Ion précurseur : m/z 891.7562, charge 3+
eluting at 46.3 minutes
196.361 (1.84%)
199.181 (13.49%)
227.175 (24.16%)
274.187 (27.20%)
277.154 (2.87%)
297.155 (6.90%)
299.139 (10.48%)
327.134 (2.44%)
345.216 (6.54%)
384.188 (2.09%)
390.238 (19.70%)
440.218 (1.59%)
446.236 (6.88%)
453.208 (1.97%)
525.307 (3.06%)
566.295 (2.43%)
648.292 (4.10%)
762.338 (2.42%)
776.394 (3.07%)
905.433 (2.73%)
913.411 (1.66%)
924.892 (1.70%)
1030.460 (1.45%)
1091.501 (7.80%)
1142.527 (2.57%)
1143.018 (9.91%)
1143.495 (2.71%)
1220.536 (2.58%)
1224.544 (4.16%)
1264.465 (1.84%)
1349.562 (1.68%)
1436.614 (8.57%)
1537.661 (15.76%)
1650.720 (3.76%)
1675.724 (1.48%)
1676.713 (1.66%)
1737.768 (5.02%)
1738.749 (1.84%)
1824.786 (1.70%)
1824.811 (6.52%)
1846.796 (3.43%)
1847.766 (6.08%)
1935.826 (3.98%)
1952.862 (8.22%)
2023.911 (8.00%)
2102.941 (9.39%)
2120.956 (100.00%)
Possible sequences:
  LLYYPAQSSITSEEGEEKSDGDVR 0.99
Modifications: none | Elemental formula: C114H177N29O45 | Error: +0.5 ppm | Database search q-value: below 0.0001 | Species: Sordaria macrospora | Neutral mass: 2672.247 Da
Fragment annotation:
- y20, 2120.96
- y2, 274.19
- b2, 227.18
- b3, 390.24
- y14, 1537.66
- a2, 199.18
- int(YY-CO), 299.14
- b21 2+, 1143.02
- y20-H2O, 2102.94
- y13, 1436.61
- y18, 1952.86
- y19, 2023.91
- y10, 1091.50
- int(PAQ), 297.16
- y4, 446.24
- y17, 1824.81
- y16, 1737.77
- y6, 648.29
- y18-NH3, 1935.83
- y7, 776.39
- int(LY), 277.15
- y8, 905.43
- y11, 1220.54
- y21 2+, 1142.53
- int(YY), 327.13
- int(PAQS), 384.19
- int(LYY), 440.22

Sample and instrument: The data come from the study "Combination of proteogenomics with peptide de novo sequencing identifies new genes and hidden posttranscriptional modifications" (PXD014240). Derived from Sordaria macrospora. Conditions of this sample: strain: R19027 (wild type); genotype: wild type; genome: PRJNA391581; material: mycelium; time: 7 days; medium: BMM liquid medium; method: trypsin digestion, pH 8. Cleaved with trypsin.